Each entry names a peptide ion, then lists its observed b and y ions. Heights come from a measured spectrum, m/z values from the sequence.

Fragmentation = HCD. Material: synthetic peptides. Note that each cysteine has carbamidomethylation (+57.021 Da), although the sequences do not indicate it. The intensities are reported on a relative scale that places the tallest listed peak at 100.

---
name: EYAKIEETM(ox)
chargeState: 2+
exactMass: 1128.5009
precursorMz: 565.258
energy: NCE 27
m_z: [166.0532, 267.1009, 293.1132, 364.1503, 396.1435, 492.2453, 500.7364, 525.1861, 605.3293, 638.2701, 734.3719, 766.3651, 837.4022, 863.4146, 964.4622, 1000.4656]
intensity: [100, 60, 9, 2, 7, 5, 2, 5, 6, 8, 7, 17, 47, 10, 10, 4]
label: ["y1", "y2", "b2", "b3", "y3", "b4", "y8 2+", "y4", "b5", "y5", "b6", "y6", "y7", "b7", "b8", "y8"]

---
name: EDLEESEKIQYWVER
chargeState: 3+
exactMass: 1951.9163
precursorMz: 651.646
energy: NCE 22
m_z: [175.1190, 245.0768, 295.1583, 304.1616, 358.1609, 376.6899, 403.2299, 440.7192, 487.2035, 561.3087, 589.3093, 601.2828, 625.8300, 669.3461, 733.8674, 752.3726, 798.3887, 854.9307, 880.4312, 912.4442, 993.5153, 1073.4998]
intensity: [2, 18, 3, 3, 9, 8, 15, 6, 6, 9, 24, 7, 13, 81, 100, 37, 58, 36, 10, 9, 2, 2]
label: ["y1", "b2", "y4 2+", "y2", "b3", "y5 2+", "y3", "y6 2+", "b4", "y8 2+", "y4", "b10 2+", "y9 2+", "y10 2+", "y11 2+", "y5", "y12 2+", "y13 2+", "y6", "y14 2+", "y7", "b9"]

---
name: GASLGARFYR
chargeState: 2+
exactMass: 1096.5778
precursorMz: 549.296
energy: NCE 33
m_z: [129.0659, 175.1190, 216.0979, 329.1819, 338.1823, 356.6981, 385.2088, 441.7509, 485.2507, 520.7855, 613.3416, 760.4100, 769.4104, 923.4734]
intensity: [32, 100, 73, 9, 14, 5, 11, 18, 39, 11, 23, 11, 14, 36]
label: ["b2", "y1", "b3", "b4", "y2", "y5 2+", "y6 2+", "y7 2+", "y3", "y9 2+", "b7", "b8", "y6", "b9"]

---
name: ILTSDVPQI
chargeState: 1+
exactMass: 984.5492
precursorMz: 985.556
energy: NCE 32
m_z: [227.1754, 260.1605, 328.2231, 357.2133, 456.2816, 530.2820, 629.3505]
intensity: [15, 13, 6, 100, 4, 15, 4]
label: ["b2", "y2", "b3", "y3", "y4", "b5", "b6"]

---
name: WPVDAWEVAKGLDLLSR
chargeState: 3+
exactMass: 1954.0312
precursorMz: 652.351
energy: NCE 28
m_z: [175.1190, 262.1510, 284.1393, 375.2350, 383.2078, 451.2769, 486.7955, 488.3191, 498.2347, 536.3297, 569.2719, 600.8510, 603.3461, 693.8906, 716.4301, 729.4092, 734.3670, 773.4516, 786.9227, 836.4568, 884.3937, 884.9832, 901.5466, 972.5837, 983.4622, 1054.4993, 1071.6521, 1200.6947]
intensity: [2, 3, 7, 4, 6, 9, 8, 10, 1, 10, 3, 18, 10, 21, 4, 15, 2, 32, 51, 40, 4, 100, 8, 9, 2, 3, 4, 3]
label: ["y1", "y2", "b2", "y3", "b3", "y8 2+", "y9 2+", "y4", "b4", "y10 2+", "b5", "y11 2+", "y5", "y12 2+", "y6", "y13 2+", "b13 2+", "y7", "y14 2+", "y15 2+", "b7", "y16 2+", "y8", "y9", "b8", "b9", "y10", "y11"]

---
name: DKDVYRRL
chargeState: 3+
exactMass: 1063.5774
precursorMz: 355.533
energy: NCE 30
m_z: [244.1292, 288.2030, 304.1874, 353.7216, 359.1561, 411.2350, 467.2487, 475.2825]
intensity: [1, 1, 4, 42, 3, 100, 5, 13]
label: ["b2", "y2", "y4 2+", "y5 2+", "b3", "y6 2+", "b7 2+", "y7 2+"]

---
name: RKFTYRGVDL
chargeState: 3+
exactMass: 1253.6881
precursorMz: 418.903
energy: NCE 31
m_z: [132.1019, 247.1288, 285.2033, 346.1973, 426.7456, 455.2563, 504.7905, 559.3198, 562.3040, 722.3832, 823.4308]
intensity: [18, 6, 2, 2, 4, 9, 13, 2, 100, 3, 2]
label: ["y1", "y2", "b2", "y3", "b6 2+", "b7 2+", "b8 2+", "y5", "b9 2+", "y6", "y7"]

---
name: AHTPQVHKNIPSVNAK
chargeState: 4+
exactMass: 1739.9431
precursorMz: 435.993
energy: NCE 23
m_z: [209.1033, 308.1767, 310.1510, 332.1928, 376.2087, 408.5596, 431.2613, 437.5703, 477.9404, 507.2674, 511.6230, 518.2933, 535.2623, 554.3171, 563.8094, 615.3461]
intensity: [33, 100, 12, 12, 21, 21, 17, 12, 4, 17, 21, 54, 4, 12, 33, 88]
label: ["b2", "y6 2+", "b3", "y3", "b10 3+", "b11 3+", "y4", "b12 3+", "y13 3+", "b9 2+", "y14 3+", "y5", "b5", "y10 2+", "b10 2+", "y6"]

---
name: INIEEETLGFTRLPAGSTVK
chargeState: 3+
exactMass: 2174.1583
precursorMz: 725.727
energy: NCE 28
m_z: [147.1128, 228.1343, 246.1812, 341.2183, 470.2609, 588.8404, 617.3511, 659.3723, 673.8932, 724.4170, 772.4564, 788.9383, 853.4596, 917.9809, 974.5229, 1029.6051, 1031.5444, 1233.6949]
intensity: [7, 86, 2, 14, 4, 4, 15, 11, 10, 19, 2, 29, 68, 100, 94, 2, 33, 4]
label: ["y1", "b2", "y2", "b3", "b4", "y11 2+", "y12 2+", "y7", "y13 2+", "y14 2+", "y8", "y15 2+", "y16 2+", "y17 2+", "y18 2+", "y10", "y19 2+", "y12"]

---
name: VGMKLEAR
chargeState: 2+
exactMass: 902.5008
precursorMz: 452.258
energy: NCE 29
m_z: [157.0972, 175.1190, 246.1561, 288.1376, 308.6925, 374.2127, 375.1987, 402.7234, 416.2326, 488.2827, 529.3167, 616.3777, 658.3593, 729.3964, 747.4182, 804.4396]
intensity: [11, 11, 44, 2, 32, 23, 25, 100, 3, 80, 3, 60, 8, 2, 19, 37]
label: ["b2", "y1", "y2", "b3", "y5 2+", "y6 2+", "y3", "y7 2+", "b4", "y4", "b5", "y5", "b6", "b7", "y6", "y7"]

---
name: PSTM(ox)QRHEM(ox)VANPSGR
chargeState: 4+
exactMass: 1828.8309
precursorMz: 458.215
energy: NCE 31
m_z: [175.1190, 185.0921, 208.6162, 232.1404, 301.1562, 319.1725, 328.4836, 377.4954, 410.5182, 416.2252, 427.7005, 434.1973, 472.2116, 492.2218, 530.2681, 565.7395, 578.2667, 615.2737, 650.7923, 700.3737, 707.8137, 717.3348, 983.4363]
intensity: [5, 7, 40, 10, 2, 29, 15, 72, 17, 100, 11, 3, 4, 29, 47, 79, 4, 31, 13, 2, 13, 2, 2]
label: ["y1", "b2", "y4 2+", "y2", "y6 2+", "y3", "b8 3+", "b9 3+", "b10 3+", "y4", "b7 2+", "b11 3+", "b12 3+", "b8 2+", "y5", "b9 2+", "y15 3+", "b10 2+", "b11 2+", "y7", "b12 2+", "b6", "b8"]

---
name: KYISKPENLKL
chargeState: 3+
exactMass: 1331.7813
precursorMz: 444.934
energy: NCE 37
m_z: [132.1019, 187.1441, 260.1969, 292.1656, 357.2133, 373.2809, 405.2496, 464.7767, 487.3239, 492.2816, 601.3506, 616.3665, 620.3766, 713.4192, 841.5142, 928.5462]
intensity: [93, 20, 60, 20, 20, 13, 20, 7, 13, 13, 7, 7, 13, 100, 13, 33]
label: ["y1", "y3 2+", "y2", "b2", "y6 2+", "y3", "b3", "y8 2+", "y4", "b4", "b10 2+", "y5", "b5", "y6", "y7", "y8"]

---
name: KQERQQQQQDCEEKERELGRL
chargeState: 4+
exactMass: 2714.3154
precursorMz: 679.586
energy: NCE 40
m_z: [132.1019, 257.1608, 335.6852, 345.2245, 372.2298, 386.2034, 399.7145, 433.2130, 436.7511, 458.3085, 463.7438, 500.7986, 527.7731, 565.3198, 587.3511, 709.8564, 767.3699, 798.4217, 820.3946, 831.3992, 863.0807, 895.4285]
intensity: [8, 9, 11, 23, 22, 9, 28, 6, 6, 28, 17, 43, 20, 35, 11, 100, 65, 35, 65, 48, 65, 35]
label: ["y1", "b2", "b5 2+", "y3", "y6 2+", "b3", "b6 2+", "b10 3+", "y7 2+", "y4", "b7 2+", "y8 2+", "b8 2+", "y9 2+", "y5", "y11 2+", "y12 2+", "b6", "y19 3+", "y13 2+", "y20 3+", "y14 2+"]